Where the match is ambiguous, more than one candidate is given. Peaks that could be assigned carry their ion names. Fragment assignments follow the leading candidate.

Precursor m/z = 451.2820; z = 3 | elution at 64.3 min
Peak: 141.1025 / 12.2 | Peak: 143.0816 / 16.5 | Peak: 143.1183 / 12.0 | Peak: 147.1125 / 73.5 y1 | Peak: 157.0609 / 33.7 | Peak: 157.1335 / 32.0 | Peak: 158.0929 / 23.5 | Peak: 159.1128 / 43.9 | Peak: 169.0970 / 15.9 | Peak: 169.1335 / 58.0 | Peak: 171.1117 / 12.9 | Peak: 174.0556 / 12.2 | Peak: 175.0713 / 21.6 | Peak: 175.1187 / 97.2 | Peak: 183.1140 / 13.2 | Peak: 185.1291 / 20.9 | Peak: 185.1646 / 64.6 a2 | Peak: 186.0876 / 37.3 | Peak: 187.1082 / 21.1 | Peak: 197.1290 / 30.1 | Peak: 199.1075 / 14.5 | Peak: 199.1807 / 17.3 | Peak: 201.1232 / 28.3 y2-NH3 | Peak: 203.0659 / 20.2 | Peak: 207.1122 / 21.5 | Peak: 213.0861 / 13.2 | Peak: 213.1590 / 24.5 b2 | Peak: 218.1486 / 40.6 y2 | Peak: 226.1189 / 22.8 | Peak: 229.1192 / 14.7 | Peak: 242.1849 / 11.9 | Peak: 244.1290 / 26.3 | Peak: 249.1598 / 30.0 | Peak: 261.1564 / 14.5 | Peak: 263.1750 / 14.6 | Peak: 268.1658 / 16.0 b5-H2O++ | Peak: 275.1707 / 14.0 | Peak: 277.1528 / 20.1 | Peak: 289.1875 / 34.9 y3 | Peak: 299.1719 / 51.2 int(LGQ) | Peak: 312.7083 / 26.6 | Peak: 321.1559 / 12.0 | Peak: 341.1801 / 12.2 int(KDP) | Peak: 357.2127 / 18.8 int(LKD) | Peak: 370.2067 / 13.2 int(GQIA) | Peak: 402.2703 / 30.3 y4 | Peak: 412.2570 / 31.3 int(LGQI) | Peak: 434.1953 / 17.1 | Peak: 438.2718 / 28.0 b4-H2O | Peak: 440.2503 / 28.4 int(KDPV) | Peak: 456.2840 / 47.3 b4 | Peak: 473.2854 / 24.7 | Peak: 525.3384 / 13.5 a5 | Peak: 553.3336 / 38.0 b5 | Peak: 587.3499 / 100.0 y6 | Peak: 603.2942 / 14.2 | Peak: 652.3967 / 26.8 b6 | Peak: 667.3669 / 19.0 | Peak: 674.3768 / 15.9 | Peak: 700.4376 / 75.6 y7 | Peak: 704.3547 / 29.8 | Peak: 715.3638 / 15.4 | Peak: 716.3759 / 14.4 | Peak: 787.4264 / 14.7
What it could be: {"VLKDPVLGQIAAK": "99%"}
Calculated mass: 1350.8235 Da | Error: +0.5 ppm | Precursor neutral mass: 1350.824 Da

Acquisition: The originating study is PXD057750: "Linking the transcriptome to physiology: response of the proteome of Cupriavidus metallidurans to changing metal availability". Species of origin: Cupriavidus metallidurans CH34. Experimental condition: medium: Tris-buffered mineral salt medium with sodium gluconate. Proteins were digested with trypsin. Spectra were acquired by HCD fragmentation; the instrument was Orbitrap Exploris 480.